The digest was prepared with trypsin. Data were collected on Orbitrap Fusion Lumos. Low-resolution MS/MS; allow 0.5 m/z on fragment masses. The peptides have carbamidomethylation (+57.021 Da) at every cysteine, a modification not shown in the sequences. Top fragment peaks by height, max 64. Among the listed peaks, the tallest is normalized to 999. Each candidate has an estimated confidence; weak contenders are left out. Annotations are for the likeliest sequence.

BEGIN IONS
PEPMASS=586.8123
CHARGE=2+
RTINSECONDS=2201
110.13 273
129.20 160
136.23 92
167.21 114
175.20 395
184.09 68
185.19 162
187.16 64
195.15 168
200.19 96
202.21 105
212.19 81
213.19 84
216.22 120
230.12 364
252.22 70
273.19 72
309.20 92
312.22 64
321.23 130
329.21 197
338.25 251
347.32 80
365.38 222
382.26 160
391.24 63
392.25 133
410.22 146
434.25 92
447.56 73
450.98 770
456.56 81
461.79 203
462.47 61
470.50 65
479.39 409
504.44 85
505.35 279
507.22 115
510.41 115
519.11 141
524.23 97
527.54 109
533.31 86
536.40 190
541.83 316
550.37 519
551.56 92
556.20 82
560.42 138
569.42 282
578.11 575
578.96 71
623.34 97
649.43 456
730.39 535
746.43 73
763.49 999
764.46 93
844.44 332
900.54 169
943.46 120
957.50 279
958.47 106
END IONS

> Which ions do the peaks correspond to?
110.13 imm. H, 136.23 imm. Y, 175.20 y1, 216.22 b2, 273.19 b3, 312.22 b6(2+), 321.23 y2-17, 338.25 y2, 382.26 a4 or y6(2+), 392.25 b4-18, 410.22 b4, 434.25 y3-17, 450.98 y7(2+), 479.39 y8(2+), 507.22 b5-17, 524.23 b5, 533.31 y4-17, 536.40 y9(2+), 550.37 y4, 551.56 y4 M+1, 578.11 precursor-18(2+), 623.34 b6, 649.43 y5, 746.43 y6-17, 763.49 y6, 764.46 y6 M+1, 900.54 y7, 957.50 y8, 958.47 y8 M+1

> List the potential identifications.
TNGHNVVIYR [confident, 99%]

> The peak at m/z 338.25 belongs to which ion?
The peak at m/z 338.25 comes from y2, that is, the last 2 residues (YR), charge 1+.

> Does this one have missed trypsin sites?
None present.